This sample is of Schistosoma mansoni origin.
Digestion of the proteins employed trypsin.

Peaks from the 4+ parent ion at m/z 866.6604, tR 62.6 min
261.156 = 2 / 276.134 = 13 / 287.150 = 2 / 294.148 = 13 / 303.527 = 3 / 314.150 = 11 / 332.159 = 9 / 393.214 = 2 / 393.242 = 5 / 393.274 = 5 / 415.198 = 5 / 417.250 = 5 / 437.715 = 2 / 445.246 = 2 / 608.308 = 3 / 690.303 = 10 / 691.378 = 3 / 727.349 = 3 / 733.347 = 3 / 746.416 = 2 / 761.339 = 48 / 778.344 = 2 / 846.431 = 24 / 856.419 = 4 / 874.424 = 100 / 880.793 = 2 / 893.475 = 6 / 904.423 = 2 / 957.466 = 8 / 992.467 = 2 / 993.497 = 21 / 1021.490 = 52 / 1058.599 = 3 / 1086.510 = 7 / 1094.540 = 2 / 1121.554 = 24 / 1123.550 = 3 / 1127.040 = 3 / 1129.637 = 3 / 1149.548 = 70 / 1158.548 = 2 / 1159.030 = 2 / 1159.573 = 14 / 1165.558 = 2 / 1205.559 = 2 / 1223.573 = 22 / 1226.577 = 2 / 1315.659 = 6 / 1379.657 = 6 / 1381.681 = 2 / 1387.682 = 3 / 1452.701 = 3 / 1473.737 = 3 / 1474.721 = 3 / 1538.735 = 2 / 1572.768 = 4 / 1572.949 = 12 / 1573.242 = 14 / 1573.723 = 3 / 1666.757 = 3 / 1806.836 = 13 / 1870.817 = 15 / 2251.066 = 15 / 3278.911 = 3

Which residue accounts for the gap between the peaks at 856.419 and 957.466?
gap=101.047; residue=threonine (T); residue mass=101.048

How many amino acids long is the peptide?
Length: 30 residues.

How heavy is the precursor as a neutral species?
The value is 3462.612 Da, the product of (m/z − 1.00728) and 4.

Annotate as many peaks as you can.
294.148 y2, 608.308 y5, 856.419 y7, 957.466 y8, 1086.510 y9, 1223.573 y10, 1379.657 y12, 1666.757 y15, 1870.817 y17, 992.467 y18^2, 690.303 b5, 761.339 b6, 874.424 b7, 437.715 b7^2, 1021.490 b8, 1149.548 b9, 691.378 y6-64, 893.475 y8-64, 1159.573 y10-64, 1205.559 y10-18, 1315.659 y12-64, 1473.737 y14-64, 1806.836 y17-64, 2251.066 y21-64, 287.150 b2-17, 733.347 a6, 846.431 a7, 993.497 a8, 1121.554 a9, 276.134 int(FQ), 314.150 int(PSF-18), 332.159 int(PSF), 445.246 int(PSFL)

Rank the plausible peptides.
FRC[+57.0215]PEALFQPSFLGM[+15.9949]ESAGVHETTFNSIM[+15.9949]K
Reliability: very high

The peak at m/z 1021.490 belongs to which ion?
The signal at m/z 1021.490 corresponds to b8, namely the first 8 residues (FRCPEALF), charge 1+.

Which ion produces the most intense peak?
Ion: b7. m/z: 874.424. Corresponds to the first 7 residues (FRCPEAL), charge 1+.

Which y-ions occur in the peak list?
y2, y5, y7, y8, y9, y10, y12, y15, y17 and y18.

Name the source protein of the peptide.
Actin-2 (P53471), residues 256 to 285.